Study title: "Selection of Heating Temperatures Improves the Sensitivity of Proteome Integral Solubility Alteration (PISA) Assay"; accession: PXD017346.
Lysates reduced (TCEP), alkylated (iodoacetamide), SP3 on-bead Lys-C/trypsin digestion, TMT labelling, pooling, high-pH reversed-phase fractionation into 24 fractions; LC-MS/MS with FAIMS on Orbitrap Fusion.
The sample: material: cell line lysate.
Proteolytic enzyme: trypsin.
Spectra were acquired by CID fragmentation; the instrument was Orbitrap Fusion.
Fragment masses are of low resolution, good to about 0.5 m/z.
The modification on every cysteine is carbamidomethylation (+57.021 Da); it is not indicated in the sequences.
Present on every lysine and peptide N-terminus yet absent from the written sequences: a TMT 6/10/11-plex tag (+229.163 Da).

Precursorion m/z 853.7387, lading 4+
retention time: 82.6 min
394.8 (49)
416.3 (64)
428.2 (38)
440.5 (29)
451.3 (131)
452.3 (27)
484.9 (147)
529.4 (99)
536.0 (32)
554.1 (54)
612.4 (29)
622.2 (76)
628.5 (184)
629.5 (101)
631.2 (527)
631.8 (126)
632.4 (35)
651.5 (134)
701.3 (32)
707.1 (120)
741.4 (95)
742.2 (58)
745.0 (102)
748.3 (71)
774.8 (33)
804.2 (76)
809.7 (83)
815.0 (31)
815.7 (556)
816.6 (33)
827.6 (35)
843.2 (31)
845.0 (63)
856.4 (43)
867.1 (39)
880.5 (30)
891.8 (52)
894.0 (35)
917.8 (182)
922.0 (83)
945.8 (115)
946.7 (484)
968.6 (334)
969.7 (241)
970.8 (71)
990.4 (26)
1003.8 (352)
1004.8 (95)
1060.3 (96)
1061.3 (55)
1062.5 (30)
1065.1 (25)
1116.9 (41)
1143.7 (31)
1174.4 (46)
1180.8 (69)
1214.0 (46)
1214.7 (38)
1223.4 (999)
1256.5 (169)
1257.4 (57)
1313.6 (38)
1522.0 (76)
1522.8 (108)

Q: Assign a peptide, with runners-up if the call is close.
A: SVLVLNIPDILDGPELHDVLEIHFQK
Reliability: 0.99

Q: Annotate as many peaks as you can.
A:
y19^3+ 815.7
y14^3+ 631.2
y15^2+ 1003.8
b7 968.6
b7 13C 969.7
b4 628.5
y13^2+ 917.8
b21^2+ 1256.5
b7^2+ 484.9
y3 651.5
y5^2+ 451.3
y16^3+ 707.1
y14^2+ 945.8
y17^3+ 745.0
b4 13C 629.5
b3 529.4
y16^2+ 1060.3
b5 741.4
b12 1522.0
b9 1180.8
b2 416.3
y4^2+ 394.8
y18^2+ 1174.4
y7 1143.7

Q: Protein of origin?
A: Interferon-induced 35 kDa protein (IFI35, P80217), residues 232 to 257.

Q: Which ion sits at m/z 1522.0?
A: mz=1522.0; ion=b12; description=the first 12 residues (SVLVLNIPDILD), charge 1+